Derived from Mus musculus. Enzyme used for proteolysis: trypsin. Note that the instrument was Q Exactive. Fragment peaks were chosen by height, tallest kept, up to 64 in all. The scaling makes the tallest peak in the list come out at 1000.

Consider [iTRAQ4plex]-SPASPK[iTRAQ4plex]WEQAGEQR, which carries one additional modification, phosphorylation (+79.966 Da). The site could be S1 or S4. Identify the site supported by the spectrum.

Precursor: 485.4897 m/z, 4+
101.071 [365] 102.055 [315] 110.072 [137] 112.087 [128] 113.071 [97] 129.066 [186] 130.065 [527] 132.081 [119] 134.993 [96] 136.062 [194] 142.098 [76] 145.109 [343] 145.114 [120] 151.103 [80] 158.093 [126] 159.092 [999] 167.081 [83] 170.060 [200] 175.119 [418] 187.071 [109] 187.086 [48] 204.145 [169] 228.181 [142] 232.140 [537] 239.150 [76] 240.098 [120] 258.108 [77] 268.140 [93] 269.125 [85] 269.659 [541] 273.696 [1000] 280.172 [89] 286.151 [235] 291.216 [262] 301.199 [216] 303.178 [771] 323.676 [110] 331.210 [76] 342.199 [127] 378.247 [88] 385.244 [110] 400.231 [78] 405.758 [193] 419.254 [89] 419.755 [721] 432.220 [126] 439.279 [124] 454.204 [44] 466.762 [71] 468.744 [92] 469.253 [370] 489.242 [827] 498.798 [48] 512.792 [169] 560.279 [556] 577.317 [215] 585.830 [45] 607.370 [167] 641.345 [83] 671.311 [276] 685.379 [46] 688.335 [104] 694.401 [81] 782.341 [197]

Site: S4. Peptide: [iTRAQ4plex]-SPAS[Phospho]PK[iTRAQ4plex]WEQAGEQR. b1 at 232.140 and b3 at 400.231: consistent with S4, not with S1.

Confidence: very high
Peak annotations: 101.071 = imm(Q); 102.055 = imm(E); 112.087 = imm(R-NH3); 129.066 = internal AG; 145.109 = intact tag; 158.093 = y1-NH3; 159.092 = imm(W); 175.119 = y1; 187.071 = internal GE; 204.145 = a1; 232.140 = b1; 240.098 = internal EQ-H2O; 258.108 = internal EQ; 286.151 = y2-NH3; 301.199 = a2; 303.178 = y2; 400.231 = b3; 419.755 = b6-H3PO4++; 432.220 = y3; 468.744 = b6++; 469.253 = b4-H3PO4; 489.242 = y4; 512.792 = b7-H3PO4++; 560.279 = y5; 577.317 = b8-H3PO4++; 641.345 = b9-H3PO4++; 671.311 = y6-NH3; 685.379 = internal PK[iTRAQ4plex]WE; 688.335 = y6